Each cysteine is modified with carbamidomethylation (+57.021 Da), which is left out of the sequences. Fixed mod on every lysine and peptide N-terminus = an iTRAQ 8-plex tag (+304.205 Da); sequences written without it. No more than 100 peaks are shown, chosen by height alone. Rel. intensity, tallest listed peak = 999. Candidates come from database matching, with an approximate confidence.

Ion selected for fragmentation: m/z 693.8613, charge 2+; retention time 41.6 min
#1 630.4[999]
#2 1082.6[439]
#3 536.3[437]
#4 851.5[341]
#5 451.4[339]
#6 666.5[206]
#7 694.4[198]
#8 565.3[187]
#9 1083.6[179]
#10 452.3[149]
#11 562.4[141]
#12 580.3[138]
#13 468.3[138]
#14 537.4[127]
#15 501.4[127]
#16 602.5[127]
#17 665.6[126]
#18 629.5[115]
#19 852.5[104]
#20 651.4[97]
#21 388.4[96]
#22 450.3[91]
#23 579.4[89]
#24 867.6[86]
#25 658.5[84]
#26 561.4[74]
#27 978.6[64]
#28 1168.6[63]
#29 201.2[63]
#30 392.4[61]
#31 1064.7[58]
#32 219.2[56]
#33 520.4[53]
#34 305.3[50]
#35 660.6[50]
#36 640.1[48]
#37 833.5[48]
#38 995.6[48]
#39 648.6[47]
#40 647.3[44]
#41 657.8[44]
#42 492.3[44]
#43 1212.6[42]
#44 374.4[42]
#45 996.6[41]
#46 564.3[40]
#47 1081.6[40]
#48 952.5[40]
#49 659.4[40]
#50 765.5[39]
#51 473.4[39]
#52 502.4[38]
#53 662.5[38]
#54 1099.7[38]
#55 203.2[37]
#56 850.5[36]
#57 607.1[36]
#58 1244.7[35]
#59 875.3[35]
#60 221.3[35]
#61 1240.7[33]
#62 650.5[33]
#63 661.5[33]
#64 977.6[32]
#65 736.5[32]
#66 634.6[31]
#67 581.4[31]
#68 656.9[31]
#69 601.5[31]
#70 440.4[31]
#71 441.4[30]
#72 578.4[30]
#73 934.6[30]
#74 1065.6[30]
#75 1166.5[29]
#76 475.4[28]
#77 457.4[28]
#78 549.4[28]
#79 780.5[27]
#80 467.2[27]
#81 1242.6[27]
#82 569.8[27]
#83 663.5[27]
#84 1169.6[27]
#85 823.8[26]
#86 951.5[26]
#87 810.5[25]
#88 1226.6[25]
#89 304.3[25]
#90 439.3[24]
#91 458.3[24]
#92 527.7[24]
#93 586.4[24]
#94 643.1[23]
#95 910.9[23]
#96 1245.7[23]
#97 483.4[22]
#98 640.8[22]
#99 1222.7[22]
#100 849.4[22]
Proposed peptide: SQSEDTFLR
Assignment confidence: 99%
Competing matches: nothing close
Modifications: only the fixed ones
Matched intensity: 32%
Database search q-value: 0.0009
Precursor neutral mass: 1385.708 Da
Stretches of unproven order: none
Fragment ions: y4+ at 536.3, y5+ at 651.4, y6+ at 780.5, y7+ at 867.6, y8+ at 995.6, b1+ at 392.4, b2+ at 520.4, b4+ at 736.5, b5+ at 851.5, b6+ at 952.5, b7+ at 1099.7, b8+ at 1212.6, y7-H2O+ at 849.4, y8-H2O+ at 977.6, y8-NH3+ at 978.6, b5-H2O+ at 833.5, b6-H2O+ at 934.6, b7-H2O+ at 1081.6, b7-NH3+ at 1082.6, a2+ at 492.3, a3+ at 579.4, y4+ iso1 at 537.4, b5+ iso1 at 852.5, b7-NH3+ iso1 at 1083.6

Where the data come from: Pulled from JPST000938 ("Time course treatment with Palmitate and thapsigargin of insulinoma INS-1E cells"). This one is from Rattus rattus. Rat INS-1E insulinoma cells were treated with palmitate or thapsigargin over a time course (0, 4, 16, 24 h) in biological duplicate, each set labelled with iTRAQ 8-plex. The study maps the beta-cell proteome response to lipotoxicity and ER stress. Recorded for this sample: material: INS-1E insulinoma cells; strain: INS-1E. Protease: trypsin. Mass spectrometer LTQ Orbitrap Velos, fragmentation CID. Fragment m/z values are accurate only to about 0.5.